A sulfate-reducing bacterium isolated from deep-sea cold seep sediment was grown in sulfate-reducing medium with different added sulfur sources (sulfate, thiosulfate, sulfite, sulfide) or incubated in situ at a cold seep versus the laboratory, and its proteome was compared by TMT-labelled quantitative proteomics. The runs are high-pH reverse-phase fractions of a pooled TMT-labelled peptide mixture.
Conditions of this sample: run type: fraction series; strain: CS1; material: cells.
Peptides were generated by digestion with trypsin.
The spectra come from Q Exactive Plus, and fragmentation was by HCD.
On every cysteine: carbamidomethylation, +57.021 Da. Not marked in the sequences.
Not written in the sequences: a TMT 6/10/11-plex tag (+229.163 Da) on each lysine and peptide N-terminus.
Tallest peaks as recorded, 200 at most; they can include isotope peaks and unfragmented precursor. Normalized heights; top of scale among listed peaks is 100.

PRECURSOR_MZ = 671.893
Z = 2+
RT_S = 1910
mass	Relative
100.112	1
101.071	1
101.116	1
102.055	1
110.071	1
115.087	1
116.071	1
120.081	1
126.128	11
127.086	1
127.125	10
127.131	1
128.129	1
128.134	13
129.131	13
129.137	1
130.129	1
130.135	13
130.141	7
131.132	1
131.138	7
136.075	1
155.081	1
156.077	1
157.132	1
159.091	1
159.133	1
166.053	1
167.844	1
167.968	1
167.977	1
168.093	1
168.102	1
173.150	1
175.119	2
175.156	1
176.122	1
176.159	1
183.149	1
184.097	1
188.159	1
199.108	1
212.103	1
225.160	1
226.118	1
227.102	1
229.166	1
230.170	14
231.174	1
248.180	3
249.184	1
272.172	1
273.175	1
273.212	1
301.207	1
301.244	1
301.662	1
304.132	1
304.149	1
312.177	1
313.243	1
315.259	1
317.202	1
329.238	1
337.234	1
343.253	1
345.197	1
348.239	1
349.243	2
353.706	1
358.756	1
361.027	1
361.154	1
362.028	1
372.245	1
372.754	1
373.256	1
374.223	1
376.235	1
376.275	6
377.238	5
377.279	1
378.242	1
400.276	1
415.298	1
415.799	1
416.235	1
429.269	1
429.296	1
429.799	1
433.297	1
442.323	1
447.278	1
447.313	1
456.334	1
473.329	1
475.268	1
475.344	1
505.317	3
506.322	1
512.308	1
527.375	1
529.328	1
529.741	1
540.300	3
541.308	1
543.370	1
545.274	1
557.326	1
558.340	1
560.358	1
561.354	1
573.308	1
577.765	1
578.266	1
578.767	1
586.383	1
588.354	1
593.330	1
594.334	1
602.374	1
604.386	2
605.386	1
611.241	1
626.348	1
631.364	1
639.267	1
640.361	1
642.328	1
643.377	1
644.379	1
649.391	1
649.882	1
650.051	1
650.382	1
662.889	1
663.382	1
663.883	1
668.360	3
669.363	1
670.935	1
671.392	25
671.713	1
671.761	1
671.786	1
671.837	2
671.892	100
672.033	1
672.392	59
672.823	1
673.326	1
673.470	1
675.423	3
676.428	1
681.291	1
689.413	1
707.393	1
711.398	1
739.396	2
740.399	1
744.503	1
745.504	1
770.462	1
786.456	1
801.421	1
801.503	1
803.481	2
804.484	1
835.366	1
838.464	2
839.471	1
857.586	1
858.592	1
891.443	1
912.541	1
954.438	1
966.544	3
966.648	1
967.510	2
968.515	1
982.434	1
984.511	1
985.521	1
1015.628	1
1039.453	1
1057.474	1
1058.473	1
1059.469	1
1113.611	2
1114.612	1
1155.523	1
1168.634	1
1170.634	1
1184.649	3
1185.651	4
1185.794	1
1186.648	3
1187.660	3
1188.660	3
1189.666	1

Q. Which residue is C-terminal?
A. Lysine, K.

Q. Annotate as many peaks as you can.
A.
- y1 +K, 376.275
- y2 +E, 505.317
- y3 +V, 604.386
- y4 +A, 675.423
- y5 +Q, 803.481
- y6 +Y, 966.544
- b1 +F, 377.238
- b2 +Y, 540.300
- b3 +Q, 668.360
- b4 +A, 739.396
- b5 +V, 838.464
- b6 +E, 967.510
- y5-NH3, 786.456
- a1, 349.243
- a2, 512.308
- a3, 640.361
- a4, 711.398
- p-H2O²⁺, 662.889
- p-NH3²⁺, 663.382
- p²⁺, 671.892
- imm Q, 101.071
- imm E, 102.055
- imm F, 120.081
- imm Y, 136.075
- cleaved tag, 230.170
- tag reporter, 126.128
- tag reporter, 127.125
- tag reporter, 127.131
- tag reporter, 128.129
- tag reporter, 128.134
- tag reporter, 129.131
- tag reporter, 129.137
- tag reporter, 130.129
- tag reporter, 130.135
- tag reporter, 130.141
- tag reporter, 131.132
- tag reporter, 131.138
- cleaved tag iso1, 231.174
- y1 iso1, 377.279
- b1 iso1, 378.242
- y2 iso1, 506.322
- b2 iso1, 541.308
- y3 iso1, 605.386
- p-NH3²⁺ iso1, 663.883
- b3 iso1, 669.363
- p²⁺ iso1, 672.392
- y4 iso1, 676.428
- b4 iso1, 740.399
- y5 iso1, 804.484
- b5 iso1, 839.471
- b6 iso1, 968.515

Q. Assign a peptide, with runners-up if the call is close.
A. FYQAVEK - very strong